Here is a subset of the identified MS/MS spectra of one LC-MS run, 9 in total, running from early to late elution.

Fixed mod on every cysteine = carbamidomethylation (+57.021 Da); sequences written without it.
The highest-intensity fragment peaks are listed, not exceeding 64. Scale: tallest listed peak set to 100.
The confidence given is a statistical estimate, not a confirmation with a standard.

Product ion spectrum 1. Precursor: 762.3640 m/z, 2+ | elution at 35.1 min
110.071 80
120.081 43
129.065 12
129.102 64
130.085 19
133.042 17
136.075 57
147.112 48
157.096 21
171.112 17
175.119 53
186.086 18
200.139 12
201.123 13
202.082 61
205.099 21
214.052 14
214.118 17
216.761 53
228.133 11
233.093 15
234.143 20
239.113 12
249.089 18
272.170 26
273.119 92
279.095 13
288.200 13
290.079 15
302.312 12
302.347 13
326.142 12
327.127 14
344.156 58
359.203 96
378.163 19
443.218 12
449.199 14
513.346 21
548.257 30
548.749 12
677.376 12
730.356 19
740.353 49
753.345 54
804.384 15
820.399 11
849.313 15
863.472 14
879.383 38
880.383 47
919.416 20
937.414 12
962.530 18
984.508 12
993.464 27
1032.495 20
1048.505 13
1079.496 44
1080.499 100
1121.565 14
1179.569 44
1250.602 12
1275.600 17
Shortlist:
1) SNAAVSIFEEDPSR at M+2 (confidence 99%)
Explained peaks: 1080.499 is y9 M+1 | 359.203 is y3 | 273.119 is b3 | 202.082 is b2 | 344.156 is b4 | 175.119 is y1 | 880.383 is y7 M+1 | 1079.496 is y9 | 120.081 is imm(F) | 879.383 is y7 | 327.127 is b4-NH3 | 326.142 is b4-H2O

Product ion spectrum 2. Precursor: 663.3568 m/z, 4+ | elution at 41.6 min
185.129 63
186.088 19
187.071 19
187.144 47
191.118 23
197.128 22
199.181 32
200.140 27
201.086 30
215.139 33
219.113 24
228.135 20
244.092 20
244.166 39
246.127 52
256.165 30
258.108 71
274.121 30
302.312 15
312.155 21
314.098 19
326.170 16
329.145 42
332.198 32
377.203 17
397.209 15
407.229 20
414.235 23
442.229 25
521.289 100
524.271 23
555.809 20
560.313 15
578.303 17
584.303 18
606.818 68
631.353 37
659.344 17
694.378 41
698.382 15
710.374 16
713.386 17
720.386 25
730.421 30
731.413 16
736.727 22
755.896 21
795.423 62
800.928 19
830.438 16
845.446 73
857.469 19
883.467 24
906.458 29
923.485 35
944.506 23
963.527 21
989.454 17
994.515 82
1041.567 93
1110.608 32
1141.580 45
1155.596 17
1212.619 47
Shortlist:
1) AGEALAALKNEAANIGNPVDVAQKER at M+1 (confidence 98%)
Explained peaks: 521.289 is y9 2+ | 1041.567 is y9 | 845.446 is y7 | 258.108 is b3 | 606.818 is y11 2+ | 1212.619 is y11 | 329.145 is b4 | 631.353 is y5 | 256.165 is int ALA | 730.421 is y6 | 720.386 is y13 2+ | 442.229 is b5 | 414.235 is a5 | 944.506 is y8 | 736.727 is y21 3+ | 312.155 is int PVD | 755.896 is y14 2+ | 584.303 is b7 | 578.303 is y10 2+ | 1155.596 is y10 | 713.386 is y6-NH3 | 710.374 is b15-H2O 2+ | 560.313 is y4

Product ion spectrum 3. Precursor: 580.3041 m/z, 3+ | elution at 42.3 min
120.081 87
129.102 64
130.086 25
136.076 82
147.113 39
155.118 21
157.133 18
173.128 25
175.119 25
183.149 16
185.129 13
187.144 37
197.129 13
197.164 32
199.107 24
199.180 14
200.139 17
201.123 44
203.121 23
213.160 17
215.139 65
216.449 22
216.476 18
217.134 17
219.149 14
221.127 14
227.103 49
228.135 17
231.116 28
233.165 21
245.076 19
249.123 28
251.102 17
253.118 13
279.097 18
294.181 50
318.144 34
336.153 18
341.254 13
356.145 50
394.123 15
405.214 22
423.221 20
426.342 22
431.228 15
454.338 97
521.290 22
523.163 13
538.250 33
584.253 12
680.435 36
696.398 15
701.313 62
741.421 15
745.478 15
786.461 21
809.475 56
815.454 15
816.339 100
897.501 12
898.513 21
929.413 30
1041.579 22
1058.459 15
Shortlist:
1) KIVIPEELDYDEFK at M+1 (confidence 99%)
Explained peaks: 816.339 is y6 | 454.338 is b4 | 120.081 is imm(F) | 136.076 is imm(Y) | 129.102 is y1-H2O | 701.313 is y5 | 809.475 is b7 | 294.181 is y2 | 356.145 is int PEE | 227.103 is int PE | 147.113 is y1 | 680.435 is b6 | 538.250 is y4 | 130.086 is y1-NH3 | 199.107 is int PE-CO | 426.342 is a4 | 405.214 is y3-H2O | 423.221 is y3 | 245.076 is int DE | 279.097 is int DY | 213.160 is int IV | 251.102 is int DY-CO | 394.123 is int DYD | 1058.459 is y8 | 341.254 is b3 | 523.163 is int DYDE | 584.253 is int PEELD

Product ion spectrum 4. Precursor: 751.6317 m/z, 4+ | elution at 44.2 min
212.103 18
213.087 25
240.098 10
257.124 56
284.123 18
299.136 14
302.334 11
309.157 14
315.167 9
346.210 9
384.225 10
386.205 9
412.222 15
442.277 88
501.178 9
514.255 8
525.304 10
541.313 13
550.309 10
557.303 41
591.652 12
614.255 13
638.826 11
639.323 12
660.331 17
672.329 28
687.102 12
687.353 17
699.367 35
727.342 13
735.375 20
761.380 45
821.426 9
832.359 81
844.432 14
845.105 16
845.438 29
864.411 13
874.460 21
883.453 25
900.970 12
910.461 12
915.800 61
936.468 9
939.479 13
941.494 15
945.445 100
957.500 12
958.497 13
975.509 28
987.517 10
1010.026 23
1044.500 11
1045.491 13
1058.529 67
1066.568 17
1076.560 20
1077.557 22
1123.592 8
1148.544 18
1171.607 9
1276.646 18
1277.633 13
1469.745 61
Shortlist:
1) ANAPDAGCIIHGNLKPSNILLCDDGPLR at M+2 (confidence 99%)
Explained peaks: 945.445 is y8 | 442.277 is y4 | 832.359 is y7 | 1058.529 is y9 | 915.800 is y25 3+ | 1469.745 is y13 | 257.124 is b3 | 557.303 is y5 | 845.438 is y23 3+ M+1 | 672.329 is y6 | 883.453 is y24 3+ | 213.087 is int PD | 1010.026 is y18 2+ | 1076.560 is b21-H2O 2+ | 735.375 is y13 2+ | 284.123 is int APD | 687.353 is y25 4+ M+1 | 1066.568 is y19 2+ | 845.105 is y23 3+ | 412.222 is int PSNI | 941.494 is y17 2+ | 299.136 is int PSN | 939.479 is y26 3+ | 687.102 is y25 4+ | 240.098 is b3-NH3 | 525.304 is int PSNIL | 821.426 is y22 3+ | 1171.607 is y10 | 315.167 is int SNI | 501.178 is int PDAGC

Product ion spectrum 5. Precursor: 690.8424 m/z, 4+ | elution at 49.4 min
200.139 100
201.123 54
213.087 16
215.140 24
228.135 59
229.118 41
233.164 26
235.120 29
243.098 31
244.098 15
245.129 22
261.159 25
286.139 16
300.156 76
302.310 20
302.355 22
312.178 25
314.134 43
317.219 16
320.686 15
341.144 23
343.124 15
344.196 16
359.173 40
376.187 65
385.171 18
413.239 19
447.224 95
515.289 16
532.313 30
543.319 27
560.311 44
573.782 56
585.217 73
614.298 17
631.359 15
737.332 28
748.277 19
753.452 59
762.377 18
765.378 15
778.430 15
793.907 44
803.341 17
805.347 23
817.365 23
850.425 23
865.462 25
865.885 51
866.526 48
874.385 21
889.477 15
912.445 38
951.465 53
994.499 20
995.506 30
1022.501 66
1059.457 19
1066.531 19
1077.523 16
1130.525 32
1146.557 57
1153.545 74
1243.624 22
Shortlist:
1) DKSVLPLLYPDQEDPHFEGFDAVK at M+1 (confidence 90%)
Explained peaks: 585.217 is int PDQED | 753.452 is b7 | 1146.557 is y10 | 573.782 is y10 2+ | 865.885 is y15 2+ | 866.526 is b8 | 314.134 is b3-NH3 | 912.445 is y8 | 543.319 is b5 | 312.178 is b6-NH3 2+ | 817.365 is y14 2+ | 341.144 is int PDQ | 317.219 is y3 | 286.139 is int DAV | 765.378 is y7 | 320.686 is b6 2+

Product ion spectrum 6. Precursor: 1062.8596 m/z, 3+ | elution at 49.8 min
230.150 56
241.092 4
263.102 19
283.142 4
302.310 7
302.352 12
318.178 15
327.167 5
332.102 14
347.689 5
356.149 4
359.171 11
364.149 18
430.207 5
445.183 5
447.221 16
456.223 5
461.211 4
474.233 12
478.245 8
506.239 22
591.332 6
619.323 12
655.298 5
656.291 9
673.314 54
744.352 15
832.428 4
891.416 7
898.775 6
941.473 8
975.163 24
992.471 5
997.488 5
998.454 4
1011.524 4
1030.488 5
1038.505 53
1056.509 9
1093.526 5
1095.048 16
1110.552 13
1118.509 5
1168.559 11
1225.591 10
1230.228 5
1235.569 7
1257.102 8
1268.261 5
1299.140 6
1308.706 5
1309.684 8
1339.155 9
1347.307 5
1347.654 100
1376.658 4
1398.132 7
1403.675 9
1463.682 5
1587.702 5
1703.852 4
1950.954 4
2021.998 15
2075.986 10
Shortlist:
1) FDTKPFNFIPGERPIGFTETFAPEEGNK at M+1 (confidence 99%)
Explained peaks: 1347.654 is y24 2+ | 230.150 is int TK | 673.314 is y6 | 1038.505 is y19 2+ | 975.163 is y26 3+ | 506.239 is int PFNF | 263.102 is b2 | 364.149 is b3 | 447.221 is y4 | 1095.048 is y20 2+ | 318.178 is y3 | 744.352 is y7 | 1110.552 is b9 | 474.233 is b4-H2O | 619.323 is int PFNFI | 1168.559 is y21 2+ | 359.171 is int PFN | 2075.986 is y19 | 1225.591 is y22 2+ | 656.291 is y6-NH3 | 1056.509 is prec-H2O 3+ | 1339.155 is y24-NH3 2+ | 941.473 is y25 3+ | 891.416 is y8 | 1299.140 is y23 2+ | 655.298 is y6-H2O | 997.488 is b8 | 992.471 is y9 | 1093.526 is b9-NH3 | 1376.658 is b12-NH3

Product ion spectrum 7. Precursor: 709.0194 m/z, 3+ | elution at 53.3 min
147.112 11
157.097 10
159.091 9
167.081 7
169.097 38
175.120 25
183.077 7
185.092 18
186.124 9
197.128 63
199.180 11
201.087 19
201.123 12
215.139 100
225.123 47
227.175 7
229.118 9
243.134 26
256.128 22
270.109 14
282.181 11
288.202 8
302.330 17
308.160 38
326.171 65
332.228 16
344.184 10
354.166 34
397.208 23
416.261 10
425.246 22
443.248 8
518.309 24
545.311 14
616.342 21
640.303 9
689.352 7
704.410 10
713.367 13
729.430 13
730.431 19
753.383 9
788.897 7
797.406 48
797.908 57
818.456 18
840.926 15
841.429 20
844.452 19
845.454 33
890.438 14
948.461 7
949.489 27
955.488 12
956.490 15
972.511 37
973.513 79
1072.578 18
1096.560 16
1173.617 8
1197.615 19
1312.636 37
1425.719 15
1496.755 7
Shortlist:
1) EIEASPAIDTFMNSVWGKK at M+2 (confidence 99%)
Explained peaks: 215.139 is a2 | 797.908 is y14 2+ M+1 | 797.406 is y14 2+ | 225.123 is b2-H2O | 1312.636 is y11 | 354.166 is b3-H2O | 949.489 is y8 | 243.134 is b2 | 518.309 is y4 | 397.208 is int PAID | 256.128 is int ASP | 841.429 is y15 2+ M+1 | 1197.615 is y10 | 818.456 is y7 | 332.228 is y3 | 1096.560 is y9 | 840.926 is y15 2+ | 1425.719 is y12 | 713.367 is y12 2+ | 282.181 is int PAI | 147.112 is y1 | 704.410 is y6 | 344.184 is a3 | 159.091 is imm(W) | 1496.755 is y13 | 788.897 is y14-NH3 2+

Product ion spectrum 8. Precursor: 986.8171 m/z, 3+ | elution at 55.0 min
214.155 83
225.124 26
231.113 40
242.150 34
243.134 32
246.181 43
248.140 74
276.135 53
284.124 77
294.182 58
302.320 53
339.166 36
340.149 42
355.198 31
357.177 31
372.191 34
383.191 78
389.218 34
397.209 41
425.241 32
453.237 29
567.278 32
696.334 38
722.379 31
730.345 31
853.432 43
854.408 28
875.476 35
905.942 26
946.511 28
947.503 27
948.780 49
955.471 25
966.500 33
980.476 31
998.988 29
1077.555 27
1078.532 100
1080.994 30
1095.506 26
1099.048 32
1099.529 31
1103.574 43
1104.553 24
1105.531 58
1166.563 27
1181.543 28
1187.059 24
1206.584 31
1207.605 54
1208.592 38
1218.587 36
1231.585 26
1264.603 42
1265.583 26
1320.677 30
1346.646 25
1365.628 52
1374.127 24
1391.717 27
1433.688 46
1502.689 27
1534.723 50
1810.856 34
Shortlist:
1) QFLEDQSLSVYLTSQDHLMAAEYIR at M+1 (confidence 98%)
Explained peaks: 248.140 is a2 | 276.135 is b2 | 1534.723 is y13 | 1433.688 is y12 | 853.432 is y7 | 1103.574 is y9 | 1218.587 is y10 | 389.218 is b3 | 1810.856 is y15 | 372.191 is b3-NH3 | 966.500 is y8 | 1099.048 is y19 2+ | 722.379 is y6 | 980.476 is prec-H2O 3+ | 998.988 is y17 2+ | 905.942 is y15 2+ | 1346.646 is y11 | 955.471 is y16 2+

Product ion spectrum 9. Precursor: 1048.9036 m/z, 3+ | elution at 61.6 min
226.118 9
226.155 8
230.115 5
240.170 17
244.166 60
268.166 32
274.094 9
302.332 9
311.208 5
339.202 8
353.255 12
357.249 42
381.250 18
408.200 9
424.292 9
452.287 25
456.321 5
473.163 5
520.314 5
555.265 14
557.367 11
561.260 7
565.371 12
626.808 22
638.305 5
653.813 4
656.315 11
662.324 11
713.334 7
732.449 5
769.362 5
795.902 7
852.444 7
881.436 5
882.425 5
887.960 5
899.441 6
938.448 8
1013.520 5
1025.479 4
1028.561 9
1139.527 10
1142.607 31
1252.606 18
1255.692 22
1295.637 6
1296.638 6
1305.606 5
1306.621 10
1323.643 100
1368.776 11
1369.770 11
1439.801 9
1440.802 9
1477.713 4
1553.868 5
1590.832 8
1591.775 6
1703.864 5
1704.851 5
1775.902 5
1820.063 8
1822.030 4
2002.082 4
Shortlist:
1) HGNVFTGPQSNLAPGIIALINDQDITVLPK at M+2 (confidence 99%)
Explained peaks: 1323.643 is b13 | 244.166 is y2 | 357.249 is y3 | 268.166 is int PGI | 1142.607 is y10 | 452.287 is int PGIIA | 1255.692 is y11 | 626.808 is b12 2+ | 381.250 is int PGII | 1252.606 is b12 | 555.265 is b5 | 565.371 is int PGIIAL | 656.315 is b6 | 1369.770 is y12 M+1 | 557.367 is y5 | 1368.776 is y12 | 662.324 is b13 2+ | 1306.621 is b13-NH3 | 1139.527 is b11 | 1028.561 is y9 | 1440.802 is y13 M+1 | 1439.801 is y13 | 226.118 is int PQ | 408.200 is b4 | 1590.832 is b16 | 339.202 is int LAPG | 1820.063 is y17 | 938.448 is b9 | 226.155 is y2-H2O | 713.334 is b7 | 795.902 is b16 2+ | 852.444 is b17 2+ | 561.260 is b11-H2O 2+ | 887.960 is b18 2+ | 638.305 is b6-H2O | 473.163 is int NDQD | 456.321 is y4 | 1703.864 is b17 | 653.813 is b13-NH3 2+ | 1477.713 is b15 | 1025.479 is b10

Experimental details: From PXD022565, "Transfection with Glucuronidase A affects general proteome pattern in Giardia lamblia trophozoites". The sample derives from Giardia duodenalis assemblage B. The sample: strain: WBC6; material: trophozoites; genotype: wild type (untransfected); medium: modified TYI-S-33. The digestion used trypsin. Peptides were fragmented with HCD and the spectra were recorded on Q Exactive HF.